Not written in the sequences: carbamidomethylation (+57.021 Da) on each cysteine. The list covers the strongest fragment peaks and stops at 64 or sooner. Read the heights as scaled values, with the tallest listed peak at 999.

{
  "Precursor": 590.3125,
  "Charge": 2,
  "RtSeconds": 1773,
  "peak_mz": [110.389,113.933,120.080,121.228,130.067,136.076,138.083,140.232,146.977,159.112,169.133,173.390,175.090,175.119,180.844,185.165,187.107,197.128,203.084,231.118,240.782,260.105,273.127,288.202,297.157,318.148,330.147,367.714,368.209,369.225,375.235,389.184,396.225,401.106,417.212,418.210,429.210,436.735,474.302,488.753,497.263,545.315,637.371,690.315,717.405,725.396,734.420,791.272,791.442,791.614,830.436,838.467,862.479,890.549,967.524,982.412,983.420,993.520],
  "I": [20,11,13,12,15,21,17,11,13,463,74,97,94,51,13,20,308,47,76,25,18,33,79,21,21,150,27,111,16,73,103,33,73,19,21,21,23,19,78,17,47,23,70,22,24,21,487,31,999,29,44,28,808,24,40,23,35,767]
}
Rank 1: SVMAGPYVSIR (99%)
Chemical formula: C52H86N14O15S
Precursor mass error: -1.1 ppm
Share of listed intensity explained: 83%
Order taken from the database: S1-V2
Matched peaks:
136.076: imm Y
159.112: a2
175.090: internal-MA-28
175.119: y1
187.107: b2
203.084: internal-MA
231.118: internal-VM
260.105: internal-MAG
288.202: y2
318.148: b3
367.714: y6(2+)
375.235: y3
389.184: b4
396.225: y7(2+)
417.212: internal-GPYV
474.302: y4
488.753: y9-17(2+)
497.263: y9(2+)
637.371: y5
734.420: y6
791.442: y7
862.479: y8
993.520: y9

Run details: Biological source: Ferrimicrobium acidiphilum DSM 19497. The sample: run type: fraction series; strain: DSM 19497; material: cells; fraction: basic reverse phase fraction 10. The protease here was trypsin. Instrument and fragmentation method: Orbitrap Fusion, HCD.